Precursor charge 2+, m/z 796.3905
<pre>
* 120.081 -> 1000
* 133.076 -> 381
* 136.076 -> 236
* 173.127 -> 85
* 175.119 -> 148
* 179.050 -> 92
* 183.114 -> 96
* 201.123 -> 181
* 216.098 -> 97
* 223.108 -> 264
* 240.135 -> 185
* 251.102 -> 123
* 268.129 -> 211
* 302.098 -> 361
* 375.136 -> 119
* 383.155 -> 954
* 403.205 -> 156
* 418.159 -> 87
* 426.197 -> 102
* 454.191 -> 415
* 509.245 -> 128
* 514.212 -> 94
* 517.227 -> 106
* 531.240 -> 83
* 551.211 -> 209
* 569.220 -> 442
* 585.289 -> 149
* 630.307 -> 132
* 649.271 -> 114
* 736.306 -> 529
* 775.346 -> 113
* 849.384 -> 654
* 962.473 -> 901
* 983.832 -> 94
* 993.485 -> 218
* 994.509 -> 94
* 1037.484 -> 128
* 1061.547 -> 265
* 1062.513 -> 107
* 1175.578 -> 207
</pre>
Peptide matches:
* ISDTNVILSMDNNR: firm, 99%
Formula: C64H110N20O25S
Monoisotopic mass: 1590.7672 Da
Share of listed intensity explained: 37%
Bonds covered: 9 of 13
Source protein: Keratin, type II cytoskeletal 1b (KRT77, Q7Z794)
Protein positions: 314-327
Organism: Homo sapiens
Measured neutral mass: 1590.766 Da
Termini: one end was not made by the enzyme
Residues whose order the peaks leave open: I1-S2, D3-T4, M10-D11
Identified fragments: {"y8": 962.47, "y7": 849.38, "y6": 736.31, "y9": 1061.55, "y10": 1175.58, "b2": 201.12, "y3": 403.21, "y1": 175.12, "b6": 630.31, "y5": 649.27, "b2-H2O": 183.11, "b5-NH3": 514.21, "int. SDTN": 418.16, "a2": 173.13, "b5": 531.24}

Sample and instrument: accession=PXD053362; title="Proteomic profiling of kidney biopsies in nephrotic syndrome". Sampled organism(s): Homo sapiens. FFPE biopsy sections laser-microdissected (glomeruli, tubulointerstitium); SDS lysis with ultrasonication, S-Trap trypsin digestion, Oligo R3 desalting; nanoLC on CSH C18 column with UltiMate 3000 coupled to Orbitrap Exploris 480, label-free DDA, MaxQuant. The proteins underwent trypsin digestion. Fragment spectra were generated by HCD and measured on Orbitrap Exploris 480.